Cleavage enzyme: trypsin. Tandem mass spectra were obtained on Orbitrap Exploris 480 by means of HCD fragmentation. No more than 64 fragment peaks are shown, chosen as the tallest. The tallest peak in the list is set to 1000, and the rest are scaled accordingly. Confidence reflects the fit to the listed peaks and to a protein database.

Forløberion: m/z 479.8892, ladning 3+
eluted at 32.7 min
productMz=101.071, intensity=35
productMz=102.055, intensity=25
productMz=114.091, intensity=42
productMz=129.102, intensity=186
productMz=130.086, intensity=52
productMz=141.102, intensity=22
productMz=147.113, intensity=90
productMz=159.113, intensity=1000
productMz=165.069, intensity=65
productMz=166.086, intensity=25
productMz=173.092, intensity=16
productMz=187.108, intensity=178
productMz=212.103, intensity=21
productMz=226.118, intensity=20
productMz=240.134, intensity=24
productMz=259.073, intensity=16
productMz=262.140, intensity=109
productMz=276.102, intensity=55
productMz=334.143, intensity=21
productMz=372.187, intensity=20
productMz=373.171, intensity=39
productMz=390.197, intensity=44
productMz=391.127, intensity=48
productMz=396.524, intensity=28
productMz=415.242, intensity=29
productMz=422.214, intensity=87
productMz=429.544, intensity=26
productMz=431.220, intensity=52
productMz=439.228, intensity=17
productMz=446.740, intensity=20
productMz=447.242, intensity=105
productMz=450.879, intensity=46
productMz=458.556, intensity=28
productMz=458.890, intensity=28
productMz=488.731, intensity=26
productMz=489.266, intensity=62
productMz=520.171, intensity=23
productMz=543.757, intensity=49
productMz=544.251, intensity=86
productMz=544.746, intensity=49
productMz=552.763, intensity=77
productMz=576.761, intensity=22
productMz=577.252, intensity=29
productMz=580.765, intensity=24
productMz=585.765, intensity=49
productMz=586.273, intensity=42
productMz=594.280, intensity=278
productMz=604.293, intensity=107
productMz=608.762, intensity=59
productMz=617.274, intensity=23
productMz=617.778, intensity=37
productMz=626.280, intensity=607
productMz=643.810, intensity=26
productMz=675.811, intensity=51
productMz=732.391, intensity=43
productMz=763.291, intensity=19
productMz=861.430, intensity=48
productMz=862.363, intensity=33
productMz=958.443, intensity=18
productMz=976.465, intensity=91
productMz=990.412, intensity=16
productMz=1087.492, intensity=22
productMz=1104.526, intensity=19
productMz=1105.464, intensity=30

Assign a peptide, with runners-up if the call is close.
SVM[+15.9949]QDEKDVQDK, 99%

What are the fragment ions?
  101.071 immonium Q
  102.055 immonium E
  129.102 y1-H2O
  130.086 y1-NH3
  147.113 y1
  159.113 a2
  187.108 b2
  262.140 y2
  276.102 int. M[+15.9949]Q
  334.143 b3
  372.187 y3-H2O
  373.171 y3-NH3
  390.197 y3
  391.127 int. M[+15.9949]QD
  422.214 y7-H2O^2+
  431.220 y7^2+
  450.879 y11^3+
  458.556 parent-CH4SO^3+
  458.890 parent-CH4SO^3+ isotope
  488.731 y8^2+
  489.266 y4
  520.171 int. M[+15.9949]QDE
  543.757 y9-H2O^2+
  544.251 y9-NH3^2+
  552.763 y9^2+
  594.280 y10-CH4SO^2+
  604.293 y5
  617.274 y10-H2O^2+
  626.280 y10^2+
  675.811 y11^2+
  732.391 y6
  861.430 y7
  958.443 y8-H2O
  976.465 y8
  1087.492 y9-NH3
  1104.526 y9